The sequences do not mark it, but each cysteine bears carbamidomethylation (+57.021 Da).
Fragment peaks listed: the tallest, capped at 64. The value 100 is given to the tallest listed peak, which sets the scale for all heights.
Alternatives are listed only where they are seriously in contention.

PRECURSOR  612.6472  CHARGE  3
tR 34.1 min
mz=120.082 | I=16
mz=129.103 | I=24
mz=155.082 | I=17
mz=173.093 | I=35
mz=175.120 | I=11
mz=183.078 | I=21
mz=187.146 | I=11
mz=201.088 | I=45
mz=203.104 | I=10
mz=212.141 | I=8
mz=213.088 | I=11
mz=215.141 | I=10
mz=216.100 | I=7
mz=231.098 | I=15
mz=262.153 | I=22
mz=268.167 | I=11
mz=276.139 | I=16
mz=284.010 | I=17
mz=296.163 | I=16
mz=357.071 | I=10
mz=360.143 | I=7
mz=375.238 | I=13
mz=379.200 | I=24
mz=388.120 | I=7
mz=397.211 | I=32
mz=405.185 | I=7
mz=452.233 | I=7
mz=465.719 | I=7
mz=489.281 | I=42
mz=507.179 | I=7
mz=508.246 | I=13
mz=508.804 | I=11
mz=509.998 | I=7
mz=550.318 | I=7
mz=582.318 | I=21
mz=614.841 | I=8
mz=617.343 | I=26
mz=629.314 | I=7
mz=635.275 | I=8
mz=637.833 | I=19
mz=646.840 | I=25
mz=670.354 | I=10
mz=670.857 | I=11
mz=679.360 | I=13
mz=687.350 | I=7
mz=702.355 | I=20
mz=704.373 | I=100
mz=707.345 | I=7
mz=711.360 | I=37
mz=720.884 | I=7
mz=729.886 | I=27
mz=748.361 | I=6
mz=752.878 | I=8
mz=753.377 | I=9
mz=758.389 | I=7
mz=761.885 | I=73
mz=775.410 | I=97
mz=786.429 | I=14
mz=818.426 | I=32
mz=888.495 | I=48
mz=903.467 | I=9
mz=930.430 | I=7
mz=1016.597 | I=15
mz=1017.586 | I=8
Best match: EALTEEM(+15.99)KLASQNISR [99%]
Theoretical neutral mass: 1834.9095 Da
Mass error: +5.6 ppm
Share of listed intensity explained: 83%
Backbone bonds with an ion: 14 of 15
Source protein: Protein phosphatase 1 regulatory subunit 21 (PPP1R21, Q6ZMI0)
Position in protein: 711-726
Organism: Homo sapiens
Precursor neutral mass: 1834.920 Da
Stretches of unproven order: E1-A2
Fragment matches: a2 = 173.093 | y1 = 175.120 | b2-H2O = 183.078 | internal-LT-CO = 187.146 | b2 = 201.088 | internal-TE-CO = 203.104 | internal-TE-H2O = 213.088 | internal-LT = 215.141 | internal-SQ = 216.100 | internal-TE = 231.098 | y2 = 262.153 | internal-M(+15.99)K = 276.139 | b3-H2O = 296.163 | internal-TEE = 360.143 | y3 = 375.238 | y7-H2O^2 = 379.200 | b4-H2O = 397.211 | internal-EM(+15.99)K = 405.185 | b8-H2O^2 = 465.719 | y4 = 489.281 | internal-TEEM(+15.99) = 507.179 | y9^2 = 508.804 | y10-CH4SO^2 = 550.318 | y10^2 = 582.318 | y11-CH4SO^2 = 614.841 | y5 = 617.343 | y11-H2O^2 = 637.833 | y11^2 = 646.840 | y12-CH4SO^2 = 679.360 | y6-NH3 = 687.350 | y12-H2O^2 = 702.355 | y6 = 704.373 | y12^2 = 711.360 | y13-CH4SO^2 = 729.886 | y13-H2O^2 = 752.878 | y13-NH3^2 = 753.377 | y7-NH3 = 758.389 | y13^2 = 761.885 | y7 = 775.410 | y14-CH4SO^2 = 786.429 | y14^2 = 818.426 | y8 = 888.495 | b8-H2O = 930.430 | y9 = 1016.597

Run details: Sample origin: Homo sapiens. The peptides result from digestion with trypsin. Which fragmentation method? HCD.